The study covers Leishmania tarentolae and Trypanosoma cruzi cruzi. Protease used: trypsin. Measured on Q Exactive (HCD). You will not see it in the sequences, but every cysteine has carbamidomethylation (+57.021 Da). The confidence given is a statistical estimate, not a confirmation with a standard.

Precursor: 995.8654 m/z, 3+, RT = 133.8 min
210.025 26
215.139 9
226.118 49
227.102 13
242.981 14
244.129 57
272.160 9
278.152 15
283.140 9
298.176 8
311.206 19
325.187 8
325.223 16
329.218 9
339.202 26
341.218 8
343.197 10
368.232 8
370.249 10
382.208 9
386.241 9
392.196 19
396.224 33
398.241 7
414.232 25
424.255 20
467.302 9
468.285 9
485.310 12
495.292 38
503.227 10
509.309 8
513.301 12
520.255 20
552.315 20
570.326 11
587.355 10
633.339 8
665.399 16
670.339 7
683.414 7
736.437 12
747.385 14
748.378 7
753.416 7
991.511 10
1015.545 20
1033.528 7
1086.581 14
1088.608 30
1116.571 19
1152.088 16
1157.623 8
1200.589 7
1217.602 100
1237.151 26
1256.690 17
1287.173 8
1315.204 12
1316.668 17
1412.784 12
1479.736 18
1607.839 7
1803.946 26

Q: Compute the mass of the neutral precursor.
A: A neutral mass of 2984.574 Da follows from (m/z − 1.00728) × 3.

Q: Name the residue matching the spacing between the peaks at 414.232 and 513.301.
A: Gap of 99.069 observed, consistent with residue mass 99.068 for valine (V).

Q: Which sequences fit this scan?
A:
1. AATLGVGIAPETTPVKYVPEMLNIQNMK (confidence 0.99)

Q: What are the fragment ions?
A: [(215.139, "internal TL"), (226.118, "b3-H2O"), (227.102, "internal PE"), (244.129, "b3"), (272.160, "internal TLG"), (278.152, "y2"), (298.176, "internal TPV"), (325.223, "internal PVK"), (339.202, "b4-H2O"), (341.218, "internal LNI"), (343.197, "internal ATLG"), (386.241, "a5"), (392.196, "y3"), (396.224, "b5-H2O"), (414.232, "b5"), (485.310, "a6"), (495.292, "b6-H2O"), (503.227, "y4-NH3"), (513.301, "b6"), (520.255, "y4"), (552.315, "b7-H2O"), (570.326, "b7"), (587.355, "internal PVKYV"), (633.339, "y5"), (665.399, "b8-H2O"), (683.414, "b8"), (736.437, "b9-H2O"), (747.385, "y6"), (991.511, "y8"), (1116.571, "y19++"), (1152.088, "y20++"), (1200.589, "y10-NH3"), (1217.602, "y10"), (1237.151, "y22++"), (1315.204, "y24++"), (1316.668, "y11"), (1479.736, "y12"), (1607.839, "y13"), (1803.946, "y15")]

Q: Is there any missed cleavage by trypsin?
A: The enzyme failed to cut after K16, giving a count of 1.